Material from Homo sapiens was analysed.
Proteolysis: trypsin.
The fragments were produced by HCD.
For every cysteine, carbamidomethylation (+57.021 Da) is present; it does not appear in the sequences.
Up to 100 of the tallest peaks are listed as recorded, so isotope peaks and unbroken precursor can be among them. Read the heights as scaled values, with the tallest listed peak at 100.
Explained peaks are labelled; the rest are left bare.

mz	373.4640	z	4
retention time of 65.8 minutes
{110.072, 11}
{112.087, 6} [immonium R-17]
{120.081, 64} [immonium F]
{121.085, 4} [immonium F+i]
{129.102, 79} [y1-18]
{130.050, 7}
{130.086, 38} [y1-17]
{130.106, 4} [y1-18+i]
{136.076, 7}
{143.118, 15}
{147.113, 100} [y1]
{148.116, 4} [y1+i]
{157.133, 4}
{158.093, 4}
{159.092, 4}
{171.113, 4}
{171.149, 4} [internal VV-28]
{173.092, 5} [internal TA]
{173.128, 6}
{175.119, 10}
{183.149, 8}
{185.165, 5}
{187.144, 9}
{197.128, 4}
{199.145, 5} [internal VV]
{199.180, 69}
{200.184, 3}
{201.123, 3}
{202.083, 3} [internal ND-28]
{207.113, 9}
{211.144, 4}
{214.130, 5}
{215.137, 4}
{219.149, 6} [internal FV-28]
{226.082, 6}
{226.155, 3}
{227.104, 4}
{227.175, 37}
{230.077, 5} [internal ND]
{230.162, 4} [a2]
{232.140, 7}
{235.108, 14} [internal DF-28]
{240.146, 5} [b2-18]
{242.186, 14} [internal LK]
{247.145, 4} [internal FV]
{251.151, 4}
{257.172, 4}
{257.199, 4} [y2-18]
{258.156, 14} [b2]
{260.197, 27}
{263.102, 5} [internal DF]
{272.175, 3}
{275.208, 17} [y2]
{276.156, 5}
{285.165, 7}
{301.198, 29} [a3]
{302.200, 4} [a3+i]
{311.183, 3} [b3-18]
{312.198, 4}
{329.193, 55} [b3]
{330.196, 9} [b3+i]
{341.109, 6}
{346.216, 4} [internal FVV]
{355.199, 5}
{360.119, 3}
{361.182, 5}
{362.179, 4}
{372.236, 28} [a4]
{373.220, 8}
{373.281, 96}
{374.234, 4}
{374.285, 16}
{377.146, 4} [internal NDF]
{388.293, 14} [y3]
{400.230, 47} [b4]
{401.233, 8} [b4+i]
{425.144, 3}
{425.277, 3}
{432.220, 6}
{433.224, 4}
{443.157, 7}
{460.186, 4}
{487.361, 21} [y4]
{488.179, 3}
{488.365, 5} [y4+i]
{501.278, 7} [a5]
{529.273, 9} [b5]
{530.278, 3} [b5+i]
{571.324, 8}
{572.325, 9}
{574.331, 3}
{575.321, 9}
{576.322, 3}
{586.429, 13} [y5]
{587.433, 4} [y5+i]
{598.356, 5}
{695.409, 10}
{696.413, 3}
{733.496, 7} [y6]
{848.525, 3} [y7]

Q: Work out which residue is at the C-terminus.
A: K, lysine.

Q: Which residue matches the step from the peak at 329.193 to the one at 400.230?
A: A gap of 71.037 fits alanine (A), residue mass 71.037.

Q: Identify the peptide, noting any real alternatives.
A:
  RTAAENDFVVLKK, 99%

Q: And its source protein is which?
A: Keratin, type II cytoskeletal 4 (KRT4, P19013), residues 234 to 246.